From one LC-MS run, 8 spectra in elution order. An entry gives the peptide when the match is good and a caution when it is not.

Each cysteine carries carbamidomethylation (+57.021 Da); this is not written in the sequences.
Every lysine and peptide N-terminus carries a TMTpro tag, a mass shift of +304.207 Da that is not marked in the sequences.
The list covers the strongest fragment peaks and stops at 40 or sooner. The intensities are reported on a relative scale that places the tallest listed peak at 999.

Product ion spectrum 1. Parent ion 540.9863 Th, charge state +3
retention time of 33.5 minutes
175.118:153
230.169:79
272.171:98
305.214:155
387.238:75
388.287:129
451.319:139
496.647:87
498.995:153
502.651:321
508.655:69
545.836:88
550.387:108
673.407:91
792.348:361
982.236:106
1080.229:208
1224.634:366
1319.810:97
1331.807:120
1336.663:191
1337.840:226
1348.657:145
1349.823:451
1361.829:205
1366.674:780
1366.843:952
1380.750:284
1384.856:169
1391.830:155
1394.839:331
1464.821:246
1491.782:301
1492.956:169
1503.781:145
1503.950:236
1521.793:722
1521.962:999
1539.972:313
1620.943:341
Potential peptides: {"RRSS(ph)TVVK": "tentative", "RRS(ph)STVVK": "speculative"}
Peak assignments (top candidate):
175.118:153 <unknown>
230.169:79 <unknown>
272.171:98 <unknown>
305.214:155 <cleaved tag>
387.238:75 <b4-H3PO4²⁺>
388.287:129 <unknown>
451.319:139 <y1>
496.647:87 <unknown>
498.995:153 <unknown>
502.651:321 <unknown>
508.655:69 <unknown>
545.836:88 <unknown>
550.387:108 <y2>
673.407:91 <unknown>
792.348:361 <unknown>
982.236:106 <unknown>
1080.229:208 <unknown>
1224.634:366 <unknown>
1319.810:97 <unknown>
1331.807:120 <unknown>
1336.663:191 <unknown>
1337.840:226 <unknown>
1348.657:145 <unknown>
1349.823:451 <unknown>
1361.829:205 <unknown>
1366.674:780 <unknown>
1366.843:952 <unknown>
1380.750:284 <unknown>
1384.856:169 <unknown>
1391.830:155 <unknown>
1394.839:331 <unknown>
1464.821:246 <unknown>
1491.782:301 <unknown>
1492.956:169 <unknown>
1503.781:145 <unknown>
1503.950:236 <unknown>
1521.793:722 <unknown>
1521.962:999 <unknown>
1539.972:313 <unknown>
1620.943:341 <parent>

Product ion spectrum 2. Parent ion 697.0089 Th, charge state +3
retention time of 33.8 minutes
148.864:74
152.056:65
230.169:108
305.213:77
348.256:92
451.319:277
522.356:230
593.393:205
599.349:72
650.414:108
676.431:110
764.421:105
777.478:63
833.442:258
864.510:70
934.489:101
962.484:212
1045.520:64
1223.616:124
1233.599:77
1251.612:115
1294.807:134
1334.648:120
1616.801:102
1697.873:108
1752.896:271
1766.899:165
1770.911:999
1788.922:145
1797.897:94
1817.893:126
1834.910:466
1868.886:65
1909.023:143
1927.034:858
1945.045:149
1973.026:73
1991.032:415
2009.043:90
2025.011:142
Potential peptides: {"SRSES(ph)ETSTM(ox)AAK": "tentative", "SRSESETS(ph)TM(ox)AAK": "speculative", "SRSESET(ph)STM(ox)AAK": "speculative", "SRSESETST(ph)M(ox)AAK": "speculative"}
Peak assignments (top candidate):
148.864:74 <unknown>
152.056:65 <unknown>
230.169:108 <unknown>
305.213:77 <cleaved tag>
348.256:92 <unknown>
451.319:277 <y1>
522.356:230 <y2>
593.393:205 <y3>
599.349:72 <unknown>
650.414:108 <unknown>
676.431:110 <y4-CH4SO>
764.421:105 <b4>
777.478:63 <y5-CH4SO>
833.442:258 <b5-H3PO4>
864.510:70 <y6-CH4SO>
934.489:101 <unknown>
962.484:212 <b6-H3PO4>
1045.520:64 <unknown>
1223.616:124 <unknown>
1233.599:77 <unknown>
1251.612:115 <b9-H3PO4>
1294.807:134 <unknown>
1334.648:120 <unknown>
1616.801:102 <unknown>
1697.873:108 <unknown>
1752.896:271 <unknown>
1766.899:165 <unknown>
1770.911:999 <unknown>
1788.922:145 <unknown>
1797.897:94 <unknown>
1817.893:126 <unknown>
1834.910:466 <unknown>
1868.886:65 <unknown>
1909.023:143 <unknown>
1927.034:858 <unknown>
1945.045:149 <unknown>
1973.026:73 <unknown>
1991.032:415 <unknown>
2009.043:90 <unknown>
2025.011:142 <unknown>

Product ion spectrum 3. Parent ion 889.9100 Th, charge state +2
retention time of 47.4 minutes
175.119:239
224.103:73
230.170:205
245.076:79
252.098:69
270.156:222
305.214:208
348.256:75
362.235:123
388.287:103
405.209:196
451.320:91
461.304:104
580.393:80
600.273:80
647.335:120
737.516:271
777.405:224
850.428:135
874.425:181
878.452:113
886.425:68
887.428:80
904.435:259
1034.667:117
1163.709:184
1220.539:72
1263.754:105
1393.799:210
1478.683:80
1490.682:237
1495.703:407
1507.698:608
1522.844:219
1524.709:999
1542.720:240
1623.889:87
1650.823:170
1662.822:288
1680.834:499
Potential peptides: {"GVSNDTSS(ph)LETER": "fair", "GVSNDTS(ph)SLETER": "speculative"}
Peak assignments (top candidate):
175.119:239 <y1>
224.103:73 <unknown>
230.170:205 <unknown>
245.076:79 <unknown>
252.098:69 <unknown>
270.156:222 <unknown>
305.214:208 <cleaved tag>
348.256:75 <unknown>
362.235:123 <b1>
388.287:103 <unknown>
405.209:196 <y3>
451.320:91 <unknown>
461.304:104 <b2>
580.393:80 <unknown>
600.273:80 <unknown>
647.335:120 <y5>
737.516:271 <unknown>
777.405:224 <b5>
850.428:135 <unknown>
874.425:181 <unknown>
878.452:113 <b6>
886.425:68 <unknown>
887.428:80 <unknown>
904.435:259 <y8-H3PO4>
1034.667:117 <unknown>
1163.709:184 <unknown>
1220.539:72 <y11-H3PO4>
1263.754:105 <unknown>
1393.799:210 <unknown>
1478.683:80 <unknown>
1490.682:237 <unknown>
1495.703:407 <unknown>
1507.698:608 <unknown>
1522.844:219 <unknown>
1524.709:999 <unknown>
1542.720:240 <unknown>
1623.889:87 <unknown>
1650.823:170 <unknown>
1662.822:288 <unknown>
1680.834:499 <unknown>

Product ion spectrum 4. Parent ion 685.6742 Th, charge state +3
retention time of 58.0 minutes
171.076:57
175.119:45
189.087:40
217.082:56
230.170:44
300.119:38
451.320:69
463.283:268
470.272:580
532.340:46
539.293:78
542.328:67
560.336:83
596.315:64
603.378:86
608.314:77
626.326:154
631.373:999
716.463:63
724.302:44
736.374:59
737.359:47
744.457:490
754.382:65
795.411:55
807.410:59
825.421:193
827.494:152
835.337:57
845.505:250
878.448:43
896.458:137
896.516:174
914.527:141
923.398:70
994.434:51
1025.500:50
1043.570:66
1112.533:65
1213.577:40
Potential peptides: {"GTPALTSEAAQSS(ph)PPTR": "good"}
Peak assignments:
171.076:57 <internal TS-H2O>
175.119:45 <y1>
189.087:40 <internal TS>
217.082:56 <internal SE>
230.170:44 <unknown>
300.119:38 <unknown>
451.320:69 <unknown>
463.283:268 <b2>
470.272:580 <y4>
532.340:46 <a3>
539.293:78 <y5-H3PO4>
542.328:67 <b3-H2O>
560.336:83 <b3>
596.315:64 <unknown>
603.378:86 <a4>
608.314:77 <unknown>
626.326:154 <y6-H3PO4>
631.373:999 <b4>
716.463:63 <a5>
724.302:44 <y6>
736.374:59 <unknown>
737.359:47 <unknown>
744.457:490 <b5>
754.382:65 <y7-H3PO4>
795.411:55 <unknown>
807.410:59 <unknown>
825.421:193 <y8-H3PO4>
827.494:152 <b6-H2O>
835.337:57 <y7-NH3>
845.505:250 <b6>
878.448:43 <unknown>
896.458:137 <y9-H3PO4>
896.516:174 <unknown>
914.527:141 <b7-H2O>
923.398:70 <y8>
994.434:51 <y9>
1025.500:50 <y10-H3PO4>
1043.570:66 <b8-H2O>
1112.533:65 <y11-H3PO4>
1213.577:40 <y12-H3PO4>

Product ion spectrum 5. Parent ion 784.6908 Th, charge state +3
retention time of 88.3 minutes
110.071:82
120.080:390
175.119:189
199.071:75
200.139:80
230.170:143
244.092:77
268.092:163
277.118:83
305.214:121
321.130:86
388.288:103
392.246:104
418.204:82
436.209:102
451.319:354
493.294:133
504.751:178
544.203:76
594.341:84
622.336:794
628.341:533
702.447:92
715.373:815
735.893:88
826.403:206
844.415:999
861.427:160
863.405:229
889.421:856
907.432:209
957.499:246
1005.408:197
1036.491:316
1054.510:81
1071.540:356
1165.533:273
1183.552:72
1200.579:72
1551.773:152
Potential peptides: {"STETS(ph)DFENIESPLNER": "tentative", "STET(ph)SDFENIESPLNER": "tentative"}
Peak assignments (top candidate):
110.071:82 <unknown>
120.080:390 <imm F>
175.119:189 <y1>
199.071:75 <unknown>
200.139:80 <unknown>
230.170:143 <unknown>
244.092:77 <internal EN>
268.092:163 <unknown>
277.118:83 <internal FE>
305.214:121 <cleaved tag>
321.130:86 <unknown>
388.288:103 <unknown>
392.246:104 <b1>
418.204:82 <y3>
436.209:102 <unknown>
451.319:354 <unknown>
493.294:133 <b2>
504.751:178 <unknown>
544.203:76 <unknown>
594.341:84 <a3>
622.336:794 <b3>
628.341:533 <y5>
702.447:92 <unknown>
715.373:815 <y6>
735.893:88 <unknown>
826.403:206 <y7-H2O>
844.415:999 <y7>
861.427:160 <unknown>
863.405:229 <unknown>
889.421:856 <unknown>
907.432:209 <b6-H3PO4>
957.499:246 <y8>
1005.408:197 <b6>
1036.491:316 <unknown>
1054.510:81 <unknown>
1071.540:356 <y9>
1165.533:273 <unknown>
1183.552:72 <b8-H3PO4>
1200.579:72 <y10>
1551.773:152 <unknown>

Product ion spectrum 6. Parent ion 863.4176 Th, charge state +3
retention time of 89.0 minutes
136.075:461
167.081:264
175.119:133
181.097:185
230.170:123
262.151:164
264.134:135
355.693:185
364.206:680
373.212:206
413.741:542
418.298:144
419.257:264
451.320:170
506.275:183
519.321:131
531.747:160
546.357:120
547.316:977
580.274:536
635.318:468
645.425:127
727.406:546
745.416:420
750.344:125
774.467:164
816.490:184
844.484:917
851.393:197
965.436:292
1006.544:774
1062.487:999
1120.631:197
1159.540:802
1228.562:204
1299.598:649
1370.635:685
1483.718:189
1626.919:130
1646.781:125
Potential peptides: {"NQPTVYIAAS(ph)PPNTDEMISR": "firm"}
Peak assignments:
136.075:461 <imm Y>
167.081:264 <unknown>
175.119:133 <y1>
181.097:185 <unknown>
230.170:123 <unknown>
262.151:164 <y2>
264.134:135 <unknown>
355.693:185 <unknown>
364.206:680 <unknown>
373.212:206 <unknown>
413.741:542 <unknown>
418.298:144 <unknown>
419.257:264 <b1>
451.320:170 <unknown>
506.275:183 <y4>
519.321:131 <a2>
531.747:160 <y9²⁺>
546.357:120 <unknown>
547.316:977 <b2>
580.274:536 <y10²⁺>
635.318:468 <y5>
645.425:127 <unknown>
727.406:546 <b4-H2O>
745.416:420 <b4>
750.344:125 <y6>
774.467:164 <unknown>
816.490:184 <a5>
844.484:917 <b5>
851.393:197 <y7>
965.436:292 <y8>
1006.544:774 <unknown>
1062.487:999 <y9>
1120.631:197 <b7>
1159.540:802 <y10>
1228.562:204 <y11-H3PO4>
1299.598:649 <y12-H3PO4>
1370.635:685 <y13-H3PO4>
1483.718:189 <y14-H3PO4>
1626.919:130 <unknown>
1646.781:125 <y15-H3PO4>

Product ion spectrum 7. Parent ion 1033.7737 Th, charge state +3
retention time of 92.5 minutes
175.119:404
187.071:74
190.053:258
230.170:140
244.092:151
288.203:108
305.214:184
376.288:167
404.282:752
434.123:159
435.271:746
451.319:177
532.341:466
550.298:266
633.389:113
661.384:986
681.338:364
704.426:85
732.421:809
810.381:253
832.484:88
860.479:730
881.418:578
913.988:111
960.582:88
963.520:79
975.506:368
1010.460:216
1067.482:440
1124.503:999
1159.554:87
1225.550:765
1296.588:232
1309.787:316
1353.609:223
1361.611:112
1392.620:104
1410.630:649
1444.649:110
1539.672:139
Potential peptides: {"VQEAQDS(ph)DSDTEGGATGGEAEMDFLR": "tentative", "VQEAQDSDS(ph)DTEGGATGGEAEMDFLR": "speculative", "VQEAQDSDSDT(ph)EGGATGGEAEMDFLR": "speculative"}
Peak assignments (top candidate):
175.119:404 <y1>
187.071:74 <internal EG>
190.053:258 <unknown>
230.170:140 <unknown>
244.092:151 <internal QD>
288.203:108 <y2>
305.214:184 <cleaved tag>
376.288:167 <a1>
404.282:752 <b1>
434.123:159 <unknown>
435.271:746 <y3>
451.319:177 <unknown>
532.341:466 <b2>
550.298:266 <y4>
633.389:113 <a3>
661.384:986 <b3>
681.338:364 <y5>
704.426:85 <a4>
732.421:809 <b4>
810.381:253 <y6>
832.484:88 <a5>
860.479:730 <b5>
881.418:578 <y7>
913.988:111 <unknown>
960.582:88 <unknown>
963.520:79 <unknown>
975.506:368 <b6>
1010.460:216 <y8>
1067.482:440 <y9>
1124.503:999 <y10>
1159.554:87 <b8-H3PO4>
1225.550:765 <y11>
1296.588:232 <y12>
1309.787:316 <unknown>
1353.609:223 <y13>
1361.611:112 <b10-H3PO4>
1392.620:104 <y14-H2O>
1410.630:649 <y14>
1444.649:110 <unknown>
1539.672:139 <y15>

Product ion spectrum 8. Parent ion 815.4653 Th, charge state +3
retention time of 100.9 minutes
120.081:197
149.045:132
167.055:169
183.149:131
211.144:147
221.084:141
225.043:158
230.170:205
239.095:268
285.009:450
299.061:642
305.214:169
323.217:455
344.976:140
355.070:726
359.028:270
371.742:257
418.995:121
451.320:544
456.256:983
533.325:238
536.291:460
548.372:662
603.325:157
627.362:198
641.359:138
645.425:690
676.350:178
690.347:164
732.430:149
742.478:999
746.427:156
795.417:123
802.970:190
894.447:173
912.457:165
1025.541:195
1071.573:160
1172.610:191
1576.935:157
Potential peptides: {"LDERPSS(ph)PIPLLPPPK": "good", "LDERPS(ph)SPIPLLPPPK": "speculative"}
Peak assignments (top candidate):
120.081:197 <unknown>
149.045:132 <unknown>
167.055:169 <unknown>
183.149:131 <internal PI-CO>
211.144:147 <internal PI>
221.084:141 <unknown>
225.043:158 <unknown>
230.170:205 <unknown>
239.095:268 <unknown>
285.009:450 <unknown>
299.061:642 <unknown>
305.214:169 <cleaved tag>
323.217:455 <y3²⁺>
344.976:140 <unknown>
355.070:726 <unknown>
359.028:270 <unknown>
371.742:257 <y4²⁺>
418.995:121 <unknown>
451.320:544 <y1>
456.256:983 <unknown>
533.325:238 <b2>
536.291:460 <b7-H3PO4²⁺>
548.372:662 <y2>
603.325:157 <unknown>
627.362:198 <unknown>
641.359:138 <b9-H3PO4²⁺>
645.425:690 <y3>
676.350:178 <unknown>
690.347:164 <b9²⁺>
732.430:149 <unknown>
742.478:999 <y4>
746.427:156 <b11-H3PO4²⁺>
795.417:123 <b11²⁺>
802.970:190 <b12-H3PO4²⁺>
894.447:173 <unknown>
912.457:165 <unknown>
1025.541:195 <unknown>
1071.573:160 <b7-H3PO4>
1172.610:191 <unknown>
1576.935:157 <unknown>

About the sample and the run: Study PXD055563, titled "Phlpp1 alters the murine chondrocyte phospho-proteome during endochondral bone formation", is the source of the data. The sample was prepared from Mus musculus. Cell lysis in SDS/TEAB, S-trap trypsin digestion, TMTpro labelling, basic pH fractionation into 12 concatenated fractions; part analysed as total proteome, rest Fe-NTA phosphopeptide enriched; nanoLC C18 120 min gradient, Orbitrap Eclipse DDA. Recorded for this sample: material: chondrocytes; extract: phosphopeptide enriched (Fe-NTA); fraction: 04. Proteolysis was carried out with trypsin.